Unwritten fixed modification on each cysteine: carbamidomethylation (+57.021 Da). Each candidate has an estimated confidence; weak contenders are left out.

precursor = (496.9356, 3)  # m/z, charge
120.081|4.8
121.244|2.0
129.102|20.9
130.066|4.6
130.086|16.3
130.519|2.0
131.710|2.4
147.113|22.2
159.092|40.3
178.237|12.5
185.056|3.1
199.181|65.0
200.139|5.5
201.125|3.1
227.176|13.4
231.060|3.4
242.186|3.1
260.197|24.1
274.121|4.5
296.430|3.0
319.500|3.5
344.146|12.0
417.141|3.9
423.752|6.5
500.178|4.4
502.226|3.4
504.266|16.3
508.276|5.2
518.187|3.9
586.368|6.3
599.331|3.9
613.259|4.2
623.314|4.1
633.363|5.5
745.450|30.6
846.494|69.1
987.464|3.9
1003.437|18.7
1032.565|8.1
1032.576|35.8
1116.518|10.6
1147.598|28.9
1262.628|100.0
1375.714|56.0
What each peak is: y1-H2O (129.102), y1-NH3 (130.086), y1 (147.113), W immonium (159.092), a2 (199.181), b2 (227.176), internal-DD (231.060), y2-H2O (242.186), y2 (260.197), internal-LDD (344.146), internal-DDW (417.141), y7++ (423.752), y4 (504.266), y8-NH3++ (508.276), internal-DDWT (518.187), y6 (745.450), y7 (846.494), y8 (1032.576), y9 (1147.598), y10 (1262.628), y11 (1375.714)
Plausible peptides: {"LLDDWTIKDEIK": "99%"}
Modified residues: none | Molecular formula: C68H109N15O22 | Theoretical neutral mass: 1487.7872 Da | Matched intensity: 82% | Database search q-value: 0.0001 | Protein: Small ribosomal subunit protein uS15m (LOC113494267, A0A7E5VJ66) | Order not shown by the fragments: I7-K8, D9-E10

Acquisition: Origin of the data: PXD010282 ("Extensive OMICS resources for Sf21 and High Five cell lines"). The study covers Spodoptera frugiperda and Trichoplusia ni. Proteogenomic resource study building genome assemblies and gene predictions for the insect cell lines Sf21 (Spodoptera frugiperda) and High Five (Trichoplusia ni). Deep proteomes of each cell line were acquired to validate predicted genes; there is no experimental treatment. Sample details: strain: High Five; material: cells; extract: tryptic peptides, high pH reversed-phase prefractionated; method: MaxQuant Andromeda peak list, HCD FTMS. Protease used: trypsin. Fragment m/z values are singly charged equivalents where a charge could be assigned, and as recorded otherwise.